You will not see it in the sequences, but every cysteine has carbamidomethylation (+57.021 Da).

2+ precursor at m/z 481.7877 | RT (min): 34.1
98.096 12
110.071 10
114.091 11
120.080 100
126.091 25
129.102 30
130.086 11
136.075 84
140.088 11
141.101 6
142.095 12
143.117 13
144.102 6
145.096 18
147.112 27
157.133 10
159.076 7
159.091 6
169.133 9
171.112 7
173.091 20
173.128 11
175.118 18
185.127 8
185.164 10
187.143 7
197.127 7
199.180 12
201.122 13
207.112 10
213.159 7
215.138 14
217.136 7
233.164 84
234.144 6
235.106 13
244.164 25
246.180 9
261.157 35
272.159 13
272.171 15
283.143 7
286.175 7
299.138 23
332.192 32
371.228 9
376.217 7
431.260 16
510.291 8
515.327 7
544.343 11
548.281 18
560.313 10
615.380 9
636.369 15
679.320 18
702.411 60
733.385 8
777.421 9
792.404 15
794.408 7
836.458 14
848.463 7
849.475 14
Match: LFSALVANK - 99%
Molecular formula: C45H75N11O12 | Calculated monoisotopic mass: 961.5597 Da | Share of listed intensity explained: 42% | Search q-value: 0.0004 | Precursor neutral mass: 961.561 Da
Matched peaks: 120.080 immonium F; 129.102 y1-H2O; 130.086 y1-NH3; 147.112 y1; 233.164 a2; 261.157 b2; 272.159 internal SAL; 332.192 y3; 371.228 internal SALV; 431.260 y4; 544.343 y5; 615.380 y6; 702.411 b7; 849.475 y8

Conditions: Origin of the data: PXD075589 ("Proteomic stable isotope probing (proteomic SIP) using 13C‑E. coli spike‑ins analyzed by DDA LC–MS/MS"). Cleavage enzyme: trypsin. Instrument: Orbitrap Fusion; fragmentation: HCD.